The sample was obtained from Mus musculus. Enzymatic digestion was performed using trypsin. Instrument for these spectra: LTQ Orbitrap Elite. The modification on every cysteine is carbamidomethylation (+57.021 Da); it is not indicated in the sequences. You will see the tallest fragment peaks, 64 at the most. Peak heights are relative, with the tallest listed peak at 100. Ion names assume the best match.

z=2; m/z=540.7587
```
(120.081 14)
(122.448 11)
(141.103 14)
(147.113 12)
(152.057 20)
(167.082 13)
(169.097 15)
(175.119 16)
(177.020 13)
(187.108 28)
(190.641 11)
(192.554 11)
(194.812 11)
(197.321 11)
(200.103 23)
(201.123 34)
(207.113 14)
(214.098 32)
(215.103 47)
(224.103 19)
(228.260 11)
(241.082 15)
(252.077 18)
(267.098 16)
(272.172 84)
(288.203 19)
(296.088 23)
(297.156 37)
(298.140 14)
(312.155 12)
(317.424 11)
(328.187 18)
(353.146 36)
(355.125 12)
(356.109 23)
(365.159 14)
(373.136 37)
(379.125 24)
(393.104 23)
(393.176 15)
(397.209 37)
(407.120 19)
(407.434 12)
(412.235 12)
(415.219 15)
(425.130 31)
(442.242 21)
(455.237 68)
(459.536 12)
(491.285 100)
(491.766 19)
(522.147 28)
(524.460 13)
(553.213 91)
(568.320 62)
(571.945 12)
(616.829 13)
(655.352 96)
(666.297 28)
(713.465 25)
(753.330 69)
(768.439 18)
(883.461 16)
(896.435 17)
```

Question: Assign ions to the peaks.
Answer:
175.119  y1 +R
272.172  y2 +P
553.213  y5 +GGS(ph)
666.297  y6 +L
753.330  y7 +S
215.103  b2 +VD
328.187  b3 +I
415.219  b4 +S
455.237  y5-98
568.320  y6-98
655.352  y7-98
768.439  y8-98
883.461  y9-98
397.209  b4-18
187.108  a2
491.766  precursor-98(2+)
201.123  internal-IS

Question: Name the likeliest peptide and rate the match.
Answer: {"VDISLGGS(ph)PR": "99%"}

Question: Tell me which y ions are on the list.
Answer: y1, y2, y5, y6 and y7.